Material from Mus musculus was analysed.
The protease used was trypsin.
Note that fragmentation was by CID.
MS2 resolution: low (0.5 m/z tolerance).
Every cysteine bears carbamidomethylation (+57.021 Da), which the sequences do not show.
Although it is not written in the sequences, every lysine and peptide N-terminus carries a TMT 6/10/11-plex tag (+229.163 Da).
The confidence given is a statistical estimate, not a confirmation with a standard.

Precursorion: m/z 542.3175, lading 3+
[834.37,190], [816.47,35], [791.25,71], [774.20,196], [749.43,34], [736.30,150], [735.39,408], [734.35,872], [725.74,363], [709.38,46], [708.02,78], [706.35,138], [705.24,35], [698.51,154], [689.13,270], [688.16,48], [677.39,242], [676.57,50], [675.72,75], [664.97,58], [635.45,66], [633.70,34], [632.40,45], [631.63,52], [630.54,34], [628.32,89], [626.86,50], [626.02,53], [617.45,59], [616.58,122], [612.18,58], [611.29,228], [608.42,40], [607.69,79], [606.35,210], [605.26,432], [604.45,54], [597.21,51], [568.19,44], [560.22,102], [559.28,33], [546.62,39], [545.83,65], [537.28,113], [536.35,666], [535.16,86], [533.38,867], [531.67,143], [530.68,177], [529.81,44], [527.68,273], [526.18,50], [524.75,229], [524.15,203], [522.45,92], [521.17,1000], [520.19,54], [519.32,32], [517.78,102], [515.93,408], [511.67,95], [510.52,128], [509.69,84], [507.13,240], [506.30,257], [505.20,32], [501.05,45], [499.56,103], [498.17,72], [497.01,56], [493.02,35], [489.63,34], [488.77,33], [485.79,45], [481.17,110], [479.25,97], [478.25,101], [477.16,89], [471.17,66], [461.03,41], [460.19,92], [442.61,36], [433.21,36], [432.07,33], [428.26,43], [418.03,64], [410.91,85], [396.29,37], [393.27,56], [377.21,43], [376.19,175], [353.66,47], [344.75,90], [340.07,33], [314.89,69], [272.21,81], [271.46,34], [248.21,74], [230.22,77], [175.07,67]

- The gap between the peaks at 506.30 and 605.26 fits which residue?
  gap=98.96; residue=valine (V); residue mass=99.07

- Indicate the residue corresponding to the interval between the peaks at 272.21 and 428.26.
  The gap comes to 156.05. The residue that fits is arginine (R), residue mass 156.10.

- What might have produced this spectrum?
  YIVTQYSLRPR (0.99)

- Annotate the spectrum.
  prec-H2O^3+ at 536.35 | b3 at 605.26 | b10^2+ at 725.74 | b2 at 506.30 | b9^2+ at 677.39 | b3 isotope at 606.35 | b5 at 834.37 | b4 at 706.35 | b6^2+ at 499.56 | y9^2+ at 560.22 | a2 at 478.25 | y7^2+ at 460.19 | y5 at 628.32 | y2 at 272.21 | y1 at 175.07 | b1 at 393.27 | y3 at 428.26

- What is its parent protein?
  Delta(14)-sterol reductase LBR (Lbr, Q3U9G9), residues 171 to 181.

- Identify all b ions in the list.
  b1, b2, b3, b4, b5, b6, b9 and b10.